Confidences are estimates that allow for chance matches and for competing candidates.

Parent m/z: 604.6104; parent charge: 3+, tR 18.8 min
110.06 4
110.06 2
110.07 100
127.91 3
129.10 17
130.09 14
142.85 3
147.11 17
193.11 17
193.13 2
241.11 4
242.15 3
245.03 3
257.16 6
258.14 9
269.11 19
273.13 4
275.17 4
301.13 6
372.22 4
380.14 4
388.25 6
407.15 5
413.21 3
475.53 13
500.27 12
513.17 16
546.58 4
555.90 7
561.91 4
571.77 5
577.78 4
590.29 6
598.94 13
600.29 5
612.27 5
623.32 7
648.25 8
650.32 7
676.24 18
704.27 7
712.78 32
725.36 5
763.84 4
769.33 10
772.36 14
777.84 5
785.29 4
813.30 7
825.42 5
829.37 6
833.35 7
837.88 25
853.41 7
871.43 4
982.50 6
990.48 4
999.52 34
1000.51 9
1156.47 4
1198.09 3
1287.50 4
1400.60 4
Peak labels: 147.11: y1, 275.17: y2, 388.25: y3, 999.52: y8, 500.27: y8(2+), 650.32: y10(2+), 772.36: y12(2+), 837.88: y13(2+), 269.11: b2, 513.17: b4, 676.24: b5, 813.30: b6, 407.15: b6(2+), 712.78: b11(2+), 769.33: b12(2+), 833.35: b13(2+), 129.10: y1-18, 130.09: y1-17, 257.16: y2-18, 258.14: y2-17, 982.50: y8-17, 763.84: y12-17(2+), 829.37: y13-17(2+), 380.14: b3-18, 704.27: b11-17(2+), 241.11: a2, 273.13: internal-YH-28, 301.13: internal-YH, 612.27: internal-PDRQD, 725.36: internal-PDRQDI, 110.07: imm(H)
Best candidate: HMEDYHPDRQDIQK, probability 0.99
Modified residues: none
Elemental formula: C76H114N24O26S
Theoretical neutral mass: 1810.8057 Da
Precursor error: +2.0 ppm
Bond coverage: 8 of 13
Species: Mus musculus
Residues whose order the peaks leave open: E3-D4, P7-D11

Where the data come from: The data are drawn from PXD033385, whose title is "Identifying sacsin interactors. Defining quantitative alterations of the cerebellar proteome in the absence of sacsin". The study's record names Homo sapiens and Mus musculus. Experimental condition: strain: C57BL/6; material: cerebellum; genotype: Sacs knockout; extract: whole tissue lysate (8 M urea); method: Orbitrap Exploris 480. The proteins were cleaved with trypsin. The experiment used HCD for fragmentation.